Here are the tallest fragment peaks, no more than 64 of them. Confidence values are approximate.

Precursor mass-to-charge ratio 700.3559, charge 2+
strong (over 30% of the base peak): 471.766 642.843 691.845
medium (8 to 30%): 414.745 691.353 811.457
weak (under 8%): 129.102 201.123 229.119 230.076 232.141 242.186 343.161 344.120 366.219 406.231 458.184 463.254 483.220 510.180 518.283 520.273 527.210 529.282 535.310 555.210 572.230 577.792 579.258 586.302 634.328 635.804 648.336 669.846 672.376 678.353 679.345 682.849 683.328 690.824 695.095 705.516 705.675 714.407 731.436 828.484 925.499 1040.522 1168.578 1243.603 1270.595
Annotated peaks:
471.766  y8^2+
642.843  y11^2+
691.845  prec-NH3^2+
414.745  y7^2+
811.457  y7-NH3
691.353  prec-H2O^2+
828.484  y7
586.302  y10^2+
201.123  a2
406.231  y7-NH3^2+
714.407  y6-NH3
463.254  y8-NH3^2+
572.230  b5
232.141  y2
229.119  b2
731.436  y6
344.120  int(NDN)
458.184  b4
529.282  y9^2+
577.792  y10-NH3^2+
343.161  b3
634.328  y11-NH3^2+
518.283  y4-NH3
520.273  y9-H2O^2+
555.210  b5-NH3
230.076  int(ND)
925.499  y8-NH3
535.310  y4
1168.578  b10
366.219  y6^2+
1040.522  y9-NH3
Peptide call: DINDNPPVFRGR
ID confidence: 99%
Formula: C60H94N20O19
Calculated monoisotopic mass: 1398.7004 Da
Error: -2.3 ppm
Precursor neutral mass: 1398.697 Da
Residues the ladder does not order: P7-V8, F9-R10, G11-R12

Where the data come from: Sample conditions: run type: standard. Dissociation method: HCD. The sample consists of synthetic peptides.